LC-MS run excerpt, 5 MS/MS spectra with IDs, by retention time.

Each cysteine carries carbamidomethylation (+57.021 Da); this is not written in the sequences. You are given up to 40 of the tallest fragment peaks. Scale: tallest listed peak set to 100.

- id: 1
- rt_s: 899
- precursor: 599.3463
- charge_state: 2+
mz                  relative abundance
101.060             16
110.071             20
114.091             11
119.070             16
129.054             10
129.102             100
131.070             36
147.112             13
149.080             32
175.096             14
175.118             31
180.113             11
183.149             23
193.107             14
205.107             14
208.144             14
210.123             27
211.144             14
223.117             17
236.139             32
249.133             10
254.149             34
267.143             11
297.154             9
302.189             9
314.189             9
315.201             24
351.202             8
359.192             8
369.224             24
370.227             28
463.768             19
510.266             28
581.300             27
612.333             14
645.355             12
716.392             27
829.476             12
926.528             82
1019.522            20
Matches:
  (+42.01)-TKPLATTQPAK, 0.99
Formula: C53H92N14O17
Calculated monoisotopic mass: 1196.6765 Da
Explained intensity: 40%
Order not fixed by the main ion series: T1-K2, T6-Q8, P9-A10
Marked peaks: y1-18 at 129.102; y1 at 147.112; b2-18 at 254.149; int(QPA) at 297.154; y3 at 315.201; b3-18 at 351.202; y9^2 at 463.768; int(PLATTQ) at 612.333; y6 at 645.355; y7 at 716.392; y8 at 829.476; y9 at 926.528

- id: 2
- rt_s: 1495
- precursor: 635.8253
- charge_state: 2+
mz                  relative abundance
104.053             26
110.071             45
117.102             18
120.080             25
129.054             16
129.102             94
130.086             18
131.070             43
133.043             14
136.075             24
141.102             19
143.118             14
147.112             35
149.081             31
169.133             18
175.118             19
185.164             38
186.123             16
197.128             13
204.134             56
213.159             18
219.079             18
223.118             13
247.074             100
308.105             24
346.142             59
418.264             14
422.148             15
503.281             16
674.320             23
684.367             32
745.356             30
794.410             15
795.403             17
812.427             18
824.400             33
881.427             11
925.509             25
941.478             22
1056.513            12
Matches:
  MDVIQHETIGK, 0.99
Formula: C54H91N15O18S
Calculated monoisotopic mass: 1269.6387 Da
Explained intensity: 59%
Order not fixed by the main ion series: M1-D2, H6-E7, T8-I9
Marked peaks: immonium M at 104.053; immonium H at 110.071; y1-18 at 129.102; y1-17 at 130.086; y1 at 147.112; int(VI-28) at 185.164; y2-18 at 186.123; y2 at 204.134; int(VI) at 213.159; a2 at 219.079; b2 at 247.074; b3 at 346.142; y4 at 418.264; y6 at 684.367; y7-18 at 794.410; y7-17 at 795.403; y7 at 812.427; y8 at 925.509

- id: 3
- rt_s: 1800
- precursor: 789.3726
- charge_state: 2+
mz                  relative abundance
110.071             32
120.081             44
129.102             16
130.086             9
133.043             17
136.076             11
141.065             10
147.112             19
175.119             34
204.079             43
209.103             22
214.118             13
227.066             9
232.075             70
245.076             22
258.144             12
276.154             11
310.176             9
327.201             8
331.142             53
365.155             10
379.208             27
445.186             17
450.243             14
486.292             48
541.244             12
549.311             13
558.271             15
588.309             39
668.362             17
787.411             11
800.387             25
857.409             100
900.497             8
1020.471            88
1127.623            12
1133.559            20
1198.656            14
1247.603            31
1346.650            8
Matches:
  CAVNLYGPDAQVDR, 0.99
Formula: C66H104N20O23S
Calculated monoisotopic mass: 1576.7304 Da
Explained intensity: 60%
Order not fixed by the main ion series: C1-A2, P8-D9, A10-D13
Marked peaks: a1 at 133.043; immonium Y at 136.076; y1 at 175.119; a2 at 204.079; int(VN) at 214.118; b2 at 232.075; int(VNL) at 327.201; b3 at 331.142; b4 at 445.186; b5-17 at 541.244; b5 at 558.271; y5 at 588.309; y7 at 800.387; y8 at 857.409; y9 at 1020.471; y10 at 1133.559; y11 at 1247.603

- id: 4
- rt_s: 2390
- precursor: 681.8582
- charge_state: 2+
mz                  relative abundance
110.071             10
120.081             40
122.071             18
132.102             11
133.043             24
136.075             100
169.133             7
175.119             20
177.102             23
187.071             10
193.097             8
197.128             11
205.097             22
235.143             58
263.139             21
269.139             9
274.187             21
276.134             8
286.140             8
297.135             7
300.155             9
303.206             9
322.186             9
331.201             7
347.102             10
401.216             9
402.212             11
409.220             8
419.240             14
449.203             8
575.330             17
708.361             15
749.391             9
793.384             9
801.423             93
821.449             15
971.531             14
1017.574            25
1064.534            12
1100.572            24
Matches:
  YVEGLPEGVPFR, 0.99
Formula: C64H95N15O18
Calculated monoisotopic mass: 1361.6980 Da
Explained intensity: 63%
Order not fixed by the main ion series: Y1-V2, P6-E7, G8-V9
Marked peaks: immonium F at 120.081; immonium Y at 136.075; int(VP-28) at 169.133; y1 at 175.119; int(EG) at 187.071; int(VP) at 197.128; a2 at 235.143; b2 at 263.139; int(VEG) at 286.140; int(EGL) at 300.155; y2 at 322.186; y7^2 at 401.216; y3-17 at 402.212; y3 at 419.240; b4 at 449.203; y5 at 575.330; y7 at 801.423; y9 at 971.531; y10 at 1100.572

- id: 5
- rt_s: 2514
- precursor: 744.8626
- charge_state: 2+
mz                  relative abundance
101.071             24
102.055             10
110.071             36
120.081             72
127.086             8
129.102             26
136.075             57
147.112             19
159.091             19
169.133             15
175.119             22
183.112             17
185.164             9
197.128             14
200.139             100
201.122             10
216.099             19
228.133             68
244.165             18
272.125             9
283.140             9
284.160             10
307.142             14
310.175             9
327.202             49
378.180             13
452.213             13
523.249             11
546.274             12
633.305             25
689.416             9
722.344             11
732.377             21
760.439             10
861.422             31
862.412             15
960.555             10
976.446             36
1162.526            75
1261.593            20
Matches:
  NLVWDEVSGQWR, 0.99
Formula: C67H97N19O20
Calculated monoisotopic mass: 1487.7157 Da
Explained intensity: 53%
Order not fixed by the main ion series: N1-L2, G9-W11
Marked peaks: immonium Q at 101.071; immonium E at 102.055; immonium W at 159.091; y1 at 175.119; a2 at 200.139; b2 at 228.133; b3-17 at 310.175; b3 at 327.202; y4 at 546.274; y5 at 633.305; y6 at 732.377; y7 at 861.422; y8 at 976.446; y9 at 1162.526; y10 at 1261.593

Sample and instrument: The sample was taken from Homo sapiens. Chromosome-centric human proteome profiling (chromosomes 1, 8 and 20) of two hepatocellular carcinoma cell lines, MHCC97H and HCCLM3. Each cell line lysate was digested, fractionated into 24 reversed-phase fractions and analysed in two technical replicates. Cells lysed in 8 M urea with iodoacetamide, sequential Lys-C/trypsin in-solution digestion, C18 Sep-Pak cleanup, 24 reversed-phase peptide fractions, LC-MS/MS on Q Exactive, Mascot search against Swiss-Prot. Experimental condition: run type: fraction series; strain: MHCC97H; material: cells; health: hepatocellular carcinoma; method: Q Exactive, data-dependent LC-MS/MS. MS/MS fragmentation: HCD.